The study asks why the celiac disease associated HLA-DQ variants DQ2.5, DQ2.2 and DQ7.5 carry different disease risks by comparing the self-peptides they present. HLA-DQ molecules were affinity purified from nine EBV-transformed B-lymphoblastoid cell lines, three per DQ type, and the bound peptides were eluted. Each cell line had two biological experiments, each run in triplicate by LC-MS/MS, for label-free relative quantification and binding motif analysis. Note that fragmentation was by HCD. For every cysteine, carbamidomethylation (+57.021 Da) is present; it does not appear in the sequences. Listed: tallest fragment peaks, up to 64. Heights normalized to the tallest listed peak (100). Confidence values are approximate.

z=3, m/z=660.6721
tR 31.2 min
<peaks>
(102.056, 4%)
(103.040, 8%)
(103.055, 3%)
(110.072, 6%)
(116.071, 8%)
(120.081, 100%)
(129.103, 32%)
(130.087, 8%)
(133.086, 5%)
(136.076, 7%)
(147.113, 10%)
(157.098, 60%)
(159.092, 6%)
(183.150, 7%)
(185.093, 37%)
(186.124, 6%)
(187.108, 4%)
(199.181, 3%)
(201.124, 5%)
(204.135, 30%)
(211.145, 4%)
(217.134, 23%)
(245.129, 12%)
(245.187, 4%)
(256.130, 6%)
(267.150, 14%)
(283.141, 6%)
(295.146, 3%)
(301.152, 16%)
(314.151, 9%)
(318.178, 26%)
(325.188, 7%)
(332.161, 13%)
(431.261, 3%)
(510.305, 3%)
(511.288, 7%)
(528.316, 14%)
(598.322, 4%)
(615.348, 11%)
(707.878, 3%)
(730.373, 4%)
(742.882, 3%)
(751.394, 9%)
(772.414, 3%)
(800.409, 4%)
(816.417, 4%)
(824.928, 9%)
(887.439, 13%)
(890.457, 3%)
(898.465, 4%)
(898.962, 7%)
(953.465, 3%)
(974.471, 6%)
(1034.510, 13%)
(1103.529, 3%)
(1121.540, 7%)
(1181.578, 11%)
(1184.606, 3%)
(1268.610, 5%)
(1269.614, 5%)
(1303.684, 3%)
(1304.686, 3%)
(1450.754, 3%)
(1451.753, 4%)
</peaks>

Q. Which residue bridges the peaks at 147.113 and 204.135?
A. Difference 57.022, in line with glycine (G) (residue mass 57.021).

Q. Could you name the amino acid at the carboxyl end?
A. Lysine (K).

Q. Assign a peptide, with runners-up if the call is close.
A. {"SPFFSWRTQIDSPLNGK": "99%"}

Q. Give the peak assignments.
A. 120.081 immonium F, 129.103 y1-18, 130.087 y1-17, 147.113 y1, 157.098 a2, 159.092 immonium W, 183.150 int PL-28, 185.093 b2, 186.124 y2-18, 187.108 y2-17, 204.135 y2, 211.145 int PL, 217.134 int PF-28, 245.129 int PF, 267.150 int FF-28, 295.146 int FF, 301.152 y3-17, 314.151 b3-18, 318.178 y3, 325.188 int PLN, 332.161 b3, 431.261 y4, 511.288 y5-17, 528.316 y5, 598.322 y6-17, 615.348 y6, 707.878 y12^2, 730.373 y7, 742.882 y13-17^2, 751.394 y13^2, 816.417 y14-17^2, 824.928 y14^2, 898.465 y15^2, 898.962 y15^2 13C

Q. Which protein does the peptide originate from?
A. Vascular cell adhesion protein 1 (VCAM1, P19320), residues 54 to 70.